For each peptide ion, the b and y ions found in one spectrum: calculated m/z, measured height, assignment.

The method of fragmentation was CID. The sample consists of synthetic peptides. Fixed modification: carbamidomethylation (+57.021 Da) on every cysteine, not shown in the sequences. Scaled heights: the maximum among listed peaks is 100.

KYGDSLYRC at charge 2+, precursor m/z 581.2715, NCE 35
179.048 2 y1
292.166 7 b2
332.669 1 b6++
335.150 5 y2
349.187 2 b3
464.214 24 b4
492.251 13 b8++
498.213 13 y3
517.224 4 y8++
551.246 2 b5
611.297 8 y4
664.330 5 b6
698.329 65 y5
813.356 10 y6
827.393 5 b7
870.377 82 y7
983.495 3 b8
1033.441 100 y8

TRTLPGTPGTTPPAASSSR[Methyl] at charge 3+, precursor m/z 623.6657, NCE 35
345.182 4 y7++
363.199 2 y3
364.208 2 b7++
393.709 100 y8++
441.246 2 b9++
444.233 7 y9++
450.231 5 y4
472.288 8 b4
491.769 10 b10++
494.757 2 y10++
521.268 4 y5
523.267 2 y11++
542.293 47 b11++
569.341 3 b5
571.794 38 y12++
590.820 3 b12++
592.305 6 y6
674.865 2 b14++
689.358 9 y7
699.355 9 y15++
710.383 5 b15++
727.410 24 b7
753.899 3 b16++
786.410 74 y8
797.415 2 b17++
806.420 1 y17++
840.931 1 b18++
881.484 1 b9
887.458 3 y9
982.532 3 b10
1083.579 24 b11

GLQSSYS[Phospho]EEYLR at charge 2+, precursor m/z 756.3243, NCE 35
288.203 37 y2
299.171 20 b3
386.203 13 b4
438.679 10 y6++
451.266 47 y3
473.235 18 b5
563.726 4 y8++
580.309 21 y4
607.242 6 y9++
636.299 15 b6
671.272 100 y10++
709.352 28 y5
727.814 74 y11++
876.350 39 y6
932.340 5 b8
1039.413 34 y7
1061.382 9 b9
1126.445 39 y8
1213.477 63 y9
1224.446 8 b10
1337.530 12 b11
1341.536 2 y10

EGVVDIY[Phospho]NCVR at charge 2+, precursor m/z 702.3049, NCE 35
274.187 4 y2
286.140 10 b3
385.208 8 b4
396.149 1 y5++
434.218 6 y3
452.691 4 y6++
500.235 10 b5
510.204 9 y7++
548.261 16 y4
559.739 24 y8++
609.273 10 y9++
613.319 16 b6
637.784 8 y10++
791.291 82 y5
856.349 4 b7
904.375 34 y6
970.392 3 b8
1019.402 100 y7
1118.470 24 y8
1130.422 1 b9
1229.491 13 b10
1274.560 2 y10

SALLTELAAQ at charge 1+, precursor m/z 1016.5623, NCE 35
402.235 2 y4
486.292 3 b5
531.277 3 y5
615.335 6 b6
632.325 3 y6
728.419 21 b7
745.409 6 y7
799.456 54 b8
858.493 2 y8
870.493 100 b9
929.530 2 y9

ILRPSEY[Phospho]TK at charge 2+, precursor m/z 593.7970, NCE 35
227.175 7 b2
248.160 4 y2
310.620 1 y4++
383.277 82 b3
470.220 9 b7++
480.329 21 b4
491.190 22 y3
520.744 7 b8++
537.255 21 y8++
567.361 11 b5
620.233 2 y4
696.404 24 b6
707.265 7 y5
804.318 100 y6
939.434 17 b7
960.419 16 y7
1040.481 23 b8
1073.503 1 y8

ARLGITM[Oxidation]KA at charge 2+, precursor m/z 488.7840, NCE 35
218.150 18 y2
228.146 11 b2
341.230 5 b3
365.185 8 y3
375.215 1 y7++
380.213 6 b7++
398.251 6 b4
444.260 27 b8++
453.266 64 y8++
466.233 22 y4
511.335 55 b5
579.317 2 y5
612.383 45 b6
636.339 3 y6
749.423 11 y7
759.418 100 b7
887.513 1 b8

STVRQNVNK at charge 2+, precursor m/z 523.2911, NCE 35
189.087 5 b2
261.156 37 y2
343.683 4 b6++
360.224 7 y3
379.717 19 y6++
393.217 6 b7++
429.251 10 y7++
444.257 14 b4
450.238 4 b8++
474.267 9 y4
479.775 7 y8++
572.315 10 b5
602.326 5 y5
686.358 35 b6
758.427 15 y6
785.426 100 b7
857.495 6 y7
899.469 54 b8

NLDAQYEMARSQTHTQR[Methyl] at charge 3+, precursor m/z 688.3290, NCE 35
228.134 4 b2
343.161 3 b3
414.198 2 b4
514.273 4 y8++
542.257 2 b5
549.792 2 y9++
555.300 2 y4
596.774 1 b10++
615.312 7 y10++
640.290 2 b11++
656.347 12 y5
679.833 12 y11++
704.320 1 b12++
705.320 1 b6
761.365 20 y12++
823.373 1 b14++
825.394 17 y13++
860.913 29 y14++
871.438 1 y7
918.426 100 y15++
937.926 1 b16++
965.403 2 b8
974.968 1 y16++

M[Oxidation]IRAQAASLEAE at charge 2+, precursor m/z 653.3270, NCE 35
219.098 7 y2
261.127 1 b2
348.140 6 y3
417.228 3 b3
423.219 2 b8++
461.224 5 y4
479.761 5 b9++
488.265 7 b4
523.267 5 y10++
544.282 65 b10++
548.256 14 y5
579.800 100 b11++
616.324 6 b5
619.293 5 y6
687.361 6 b6
690.330 4 y7
758.398 23 b7
818.389 2 y8
845.430 14 b8
889.426 2 y9
958.514 31 b9
1045.527 3 y10
1087.556 30 b10
1158.611 18 y11

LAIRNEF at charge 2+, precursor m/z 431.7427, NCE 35
166.086 26 y1
185.128 34 b2
295.129 1 y2
298.213 3 b3
339.682 7 y5++
349.203 16 b6++
375.201 2 y6++
409.172 24 y3
454.314 6 b4
565.273 24 y4
568.357 5 b5
678.357 100 y5
697.399 44 b6
749.394 15 y6

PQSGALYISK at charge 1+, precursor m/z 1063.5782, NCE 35
313.151 7 b3
347.229 2 y3
370.172 1 b4
441.209 6 b5
510.292 27 y4
554.293 25 b6
623.376 15 y5
694.413 6 y6
717.357 73 b7
751.435 11 y7
830.441 100 b8
838.467 59 y8
917.473 46 b9
966.525 9 y9

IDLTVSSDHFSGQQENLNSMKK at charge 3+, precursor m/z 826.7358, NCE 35
342.202 3 b3
406.248 1 y3
417.729 1 y7++
443.250 4 b4
482.250 1 y8++
493.280 3 y4
542.318 4 b5
546.279 2 y9++
601.788 2 b11++
607.323 4 y5
610.309 3 y10++
629.350 3 b6
630.299 2 b12++
638.819 4 y11++
682.335 8 y12++
694.328 3 b13++
716.383 2 b7
720.407 4 y6
755.870 6 y13++
758.357 3 b14++
834.450 4 y7
879.900 1 b16++
881.912 4 y15++
925.429 21 y16++
936.442 2 b17++
963.493 5 y8
968.945 100 y17++
993.464 1 b18++
1018.479 55 y18++
1036.980 2 b19++
1069.003 52 y19++
1091.551 4 y9
1102.500 1 b20++
1115.537 2 b10
1125.545 25 y20++
1166.547 3 b21++
1183.058 4 y21++
1202.569 3 b11
1259.590 1 b12
1276.631 2 y11
1363.663 2 y12
1387.649 1 b13

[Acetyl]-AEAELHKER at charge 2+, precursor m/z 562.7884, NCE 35
175.119 13 y1
243.098 26 b2
285.161 6 y4++
304.162 30 y2
314.135 37 b3
341.703 16 y5++
347.164 2 b6++
406.225 11 y6++
411.211 4 b7++
432.257 63 y3
441.743 100 y7++
443.177 63 b4
475.733 9 b8++
506.265 46 y8++
556.261 17 b5
569.315 60 y4
682.399 68 y5
693.320 21 b6
811.442 43 y6
821.415 22 b7
882.479 23 y7
950.458 18 b8